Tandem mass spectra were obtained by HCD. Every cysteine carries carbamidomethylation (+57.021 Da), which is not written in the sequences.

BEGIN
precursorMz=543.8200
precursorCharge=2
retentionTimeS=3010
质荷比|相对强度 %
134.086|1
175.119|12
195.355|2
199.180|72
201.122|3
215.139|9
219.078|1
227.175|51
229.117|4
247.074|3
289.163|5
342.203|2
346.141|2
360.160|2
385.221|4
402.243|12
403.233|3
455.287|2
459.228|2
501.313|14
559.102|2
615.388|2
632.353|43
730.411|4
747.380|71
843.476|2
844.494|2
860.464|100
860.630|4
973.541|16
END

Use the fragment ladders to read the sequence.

The neutral mass of the precursor (m/z 543.8200, 2+) is 1085.625 Da.

y series (read from the C-terminus; start 19.018, water plus a proton):
y1 175.119: +156.101 = R
y2 289.163: +114.044 = N
y3 402.243: +113.080 = L/I
y4 501.313: +99.070 = V
y5 632.353: +131.040 = M
y6 747.380: +115.027 = D
y7 860.464: +113.084 = L/I
y8 973.541: +113.077 = L/I
From the last y ion to the intact peptide (MH+): 113.09 = L/I

b ladder as read from the N-terminus, with a proton (1.007) as the base:
b2 227.175: +226.168 = a gap consistent with L/I + L/I
b4 455.287: +228.112 = a gap that fits D + L/I, or E + V, or M + P (order open)

The spectrum is assigned to ILIDMVLNR, calculated mass 1085.627 Da. The masses do not tell L from I, so that choice is not read from the ladders.

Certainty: 99%
Peak labels: 175.12 y1; 199.18 a2; 201.12 internal-ID-CO; 219.08 internal-DM-CO; 227.18 b2; 229.12 internal-ID; 247.07 internal-DM; 289.16 y2; 342.20 internal-LID; 346.14 internal-DMV; 360.16 internal-IDM; 385.22 y3-NH3; 402.24 y3; 455.29 b4; 459.23 internal-IDMV; 501.31 y4; 632.35 y5; 747.38 y6; 860.46 y7; 973.54 y8